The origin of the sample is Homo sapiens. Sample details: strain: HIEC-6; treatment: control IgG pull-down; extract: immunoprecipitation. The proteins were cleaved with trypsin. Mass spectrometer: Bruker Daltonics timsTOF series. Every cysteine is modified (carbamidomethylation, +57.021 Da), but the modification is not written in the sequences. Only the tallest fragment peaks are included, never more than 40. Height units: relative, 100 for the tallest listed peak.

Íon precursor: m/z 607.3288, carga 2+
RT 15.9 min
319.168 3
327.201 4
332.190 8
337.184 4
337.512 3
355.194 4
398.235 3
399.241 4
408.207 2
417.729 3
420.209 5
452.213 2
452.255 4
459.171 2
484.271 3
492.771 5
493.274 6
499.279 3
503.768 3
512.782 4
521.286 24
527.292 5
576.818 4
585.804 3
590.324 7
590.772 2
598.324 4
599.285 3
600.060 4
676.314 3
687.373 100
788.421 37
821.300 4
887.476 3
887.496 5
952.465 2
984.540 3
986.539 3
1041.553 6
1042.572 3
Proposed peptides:
1) TAGPVTPASISGR, probability 99%
Mods: none
Monoisotopic mass: 1212.6463 Da
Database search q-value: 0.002
Measured neutral mass: 1212.643 Da
Termini: one end was not made by the enzyme
Assignments: {"y3": 319.168, "int. GPVT": 355.194, "y10-NH3++": 484.271, "y10++": 492.771, "y11-NH3++": 512.782, "y11++": 521.286, "b6": 527.292, "y6": 590.324, "precursor-H2O++": 598.324, "y7": 687.373, "y8": 788.421, "y9": 887.496, "y10": 984.540, "y11": 1041.553}